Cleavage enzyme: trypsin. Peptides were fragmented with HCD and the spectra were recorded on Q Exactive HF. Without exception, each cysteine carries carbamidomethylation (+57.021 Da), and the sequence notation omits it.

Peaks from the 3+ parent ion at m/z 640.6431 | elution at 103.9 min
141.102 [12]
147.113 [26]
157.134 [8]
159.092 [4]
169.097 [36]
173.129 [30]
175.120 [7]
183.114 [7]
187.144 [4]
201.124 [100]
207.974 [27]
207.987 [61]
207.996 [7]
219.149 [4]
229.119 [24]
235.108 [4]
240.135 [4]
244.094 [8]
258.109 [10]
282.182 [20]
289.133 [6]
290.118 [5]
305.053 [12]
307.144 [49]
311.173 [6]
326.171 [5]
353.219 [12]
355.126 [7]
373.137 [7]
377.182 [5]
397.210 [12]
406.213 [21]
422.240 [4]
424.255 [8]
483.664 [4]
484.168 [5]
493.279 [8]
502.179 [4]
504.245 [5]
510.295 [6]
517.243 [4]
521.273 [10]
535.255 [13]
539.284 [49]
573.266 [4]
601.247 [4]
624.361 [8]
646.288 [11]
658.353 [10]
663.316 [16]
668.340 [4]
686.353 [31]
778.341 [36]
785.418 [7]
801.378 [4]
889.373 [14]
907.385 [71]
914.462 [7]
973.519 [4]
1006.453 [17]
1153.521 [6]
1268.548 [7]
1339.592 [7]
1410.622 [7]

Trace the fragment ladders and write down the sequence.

Neutral precursor mass: 1918.907 Da, from m/z 640.6431 at charge 3+.

We read the y series from the C-terminus, starting from water plus a proton (19.018):
y1 147.113: +128.095 = K
y2 307.144: +160.031 = C(+57.02)
y3 406.213: +99.069 = V
y4 535.255: +129.042 = E
y5 663.316: +128.061 = Q
y6 778.341: +115.025 = D
y7 907.385: +129.044 = E
y8 1006.453: +99.068 = V
y9 1153.521: +147.068 = F
y10 1268.548: +115.027 = D
y11 1339.592: +71.044 = A
y12 1410.622: +71.030 = A
What remains between the final y ion and the whole peptide (MH+)? 509.29 = a gap that this step does not resolve

From the N-terminus, the b series, with one proton (1.007) as its origin:
b2 229.119: +228.112 = possibly D + L/I, or E + V, or M + P
b3 326.171: +97.052 = P
b4 397.210: +71.039 = A
b5 510.295: +113.085 = L/I
b ion 914.462: +404.167 = a gap that this step does not resolve

Putting the steps together: [228.112 Da]PALAADFVEDQEVCK. This is not a full sequence. Read L as L or I.

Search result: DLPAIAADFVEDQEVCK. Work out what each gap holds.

228.112 = DL (calculated 228.111)
Calculated mass 1918.898 Da; observed 1918.907 Da.

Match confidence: very high, 99%
Peaks accounted for: 147.11 = y1+ | 307.14 = y2+ | 406.21 = y3+ | 535.26 = y4+ | 663.32 = y5+ | 778.34 = y6+ | 907.39 = y7+ | 1006.45 = y8+ | 1153.52 = y9+ | 1268.55 = y10+ | 1339.59 = y11+ | 1410.62 = y12+ | 229.12 = b2+ | 326.17 = b3+ | 397.21 = b4+ | 510.30 = b5+ | 914.46 = b9+ | 289.13 = y2-H2O+ | 290.12 = y2-NH3+ | 517.24 = y4-H2O+ | 646.29 = y5-NH3+ | 889.37 = y7-H2O+ | 201.12 = a2+ | 141.10 = internal-PA-CO | 169.10 = internal-PA | 244.09 = internal-DQ | 258.11 = internal-QE | 282.18 = internal-LPA | 353.22 = internal-PAIA | 355.13 = internal-EDQ-H2O | 373.14 = internal-EDQ | 424.26 = internal-PAIAA | 502.18 = internal-EDQE | 539.28 = internal-PAIAAD